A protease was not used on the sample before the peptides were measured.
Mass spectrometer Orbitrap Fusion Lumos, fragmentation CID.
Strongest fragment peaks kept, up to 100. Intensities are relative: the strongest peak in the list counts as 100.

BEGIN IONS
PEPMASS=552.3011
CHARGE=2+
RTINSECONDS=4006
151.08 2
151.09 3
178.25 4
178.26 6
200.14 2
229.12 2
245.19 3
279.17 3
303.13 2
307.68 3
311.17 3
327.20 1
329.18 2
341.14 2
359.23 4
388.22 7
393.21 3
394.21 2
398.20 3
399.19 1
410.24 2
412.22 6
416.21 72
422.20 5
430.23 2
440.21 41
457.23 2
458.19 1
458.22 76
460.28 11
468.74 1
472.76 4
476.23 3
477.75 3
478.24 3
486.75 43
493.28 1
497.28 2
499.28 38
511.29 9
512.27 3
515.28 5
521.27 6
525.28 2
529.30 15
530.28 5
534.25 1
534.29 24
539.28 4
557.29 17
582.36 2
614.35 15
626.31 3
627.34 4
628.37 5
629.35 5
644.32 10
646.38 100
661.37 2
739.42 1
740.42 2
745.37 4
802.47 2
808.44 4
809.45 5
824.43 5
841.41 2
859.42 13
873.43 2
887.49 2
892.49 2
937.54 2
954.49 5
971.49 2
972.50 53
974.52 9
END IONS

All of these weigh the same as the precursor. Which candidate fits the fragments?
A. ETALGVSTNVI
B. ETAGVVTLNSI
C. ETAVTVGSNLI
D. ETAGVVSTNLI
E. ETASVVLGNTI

Choose D, ETAGVVSTNLI.

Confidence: 99%
Matched peaks:
  646.38 y6
  458.22 b5
  416.21 internal STNL
  972.50 b10
  440.21 b5-H2O
  557.29 b6
  529.30 y5-H2O
  859.42 b9
  460.28 y4
  644.32 b7
  629.35 y6-NH3
  628.37 y6-H2O
  530.28 y5-NH3
  954.49 b10-H2O
  539.28 b6-H2O
  745.37 b8
  359.23 y3
  245.19 y2
  311.17 internal TNL-H2O
  626.31 b7-H2O
  303.13 internal STN
  802.47 y8
  329.18 internal TNL
  341.14 b4-H2O
  430.23 a5
  841.41 b9-H2O
  327.20 internal AGVV